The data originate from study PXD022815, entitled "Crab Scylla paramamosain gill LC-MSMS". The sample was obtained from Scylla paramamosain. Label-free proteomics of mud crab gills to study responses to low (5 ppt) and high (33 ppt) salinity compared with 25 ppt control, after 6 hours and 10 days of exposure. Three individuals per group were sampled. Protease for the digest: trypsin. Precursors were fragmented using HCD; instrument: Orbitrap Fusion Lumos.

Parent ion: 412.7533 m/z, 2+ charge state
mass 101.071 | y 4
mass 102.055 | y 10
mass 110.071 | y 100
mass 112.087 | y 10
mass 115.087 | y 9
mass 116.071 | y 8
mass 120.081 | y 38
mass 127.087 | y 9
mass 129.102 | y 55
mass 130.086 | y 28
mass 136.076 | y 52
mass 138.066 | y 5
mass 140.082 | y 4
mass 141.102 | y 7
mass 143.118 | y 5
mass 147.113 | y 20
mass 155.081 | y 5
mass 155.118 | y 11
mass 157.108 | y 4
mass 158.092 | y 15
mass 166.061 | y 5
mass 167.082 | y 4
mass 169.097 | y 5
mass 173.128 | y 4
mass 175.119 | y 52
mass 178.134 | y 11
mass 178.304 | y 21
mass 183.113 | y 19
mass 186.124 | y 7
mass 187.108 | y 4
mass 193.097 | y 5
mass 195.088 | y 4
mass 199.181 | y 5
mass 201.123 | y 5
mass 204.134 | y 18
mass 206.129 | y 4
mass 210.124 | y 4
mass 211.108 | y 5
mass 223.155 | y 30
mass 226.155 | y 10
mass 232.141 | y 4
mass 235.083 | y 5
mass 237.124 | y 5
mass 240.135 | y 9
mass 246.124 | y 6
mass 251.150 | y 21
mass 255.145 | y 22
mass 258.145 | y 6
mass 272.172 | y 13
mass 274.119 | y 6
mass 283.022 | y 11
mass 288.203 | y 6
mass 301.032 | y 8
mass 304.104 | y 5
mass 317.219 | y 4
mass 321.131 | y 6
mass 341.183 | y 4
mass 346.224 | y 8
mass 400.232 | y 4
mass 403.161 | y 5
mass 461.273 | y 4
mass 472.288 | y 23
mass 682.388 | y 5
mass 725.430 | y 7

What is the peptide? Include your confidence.
1) HLLSGLGK (confidence 99%)

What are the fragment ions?
147.113 [y1], 204.134 [y2], 317.219 [y3], 461.273 [y5], 251.150 [b2], 129.102 [y1-H2O], 130.086 [y1-NH3], 186.124 [y2-H2O], 187.108 [y2-NH3], 346.224 [b3-H2O], 223.155 [a2], 240.135 [internal LSG-H2O], 258.145 [internal LSG], 110.071 [imm(H)]

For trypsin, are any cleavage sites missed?
No, none.

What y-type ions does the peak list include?
y1, y2, y3 and y5.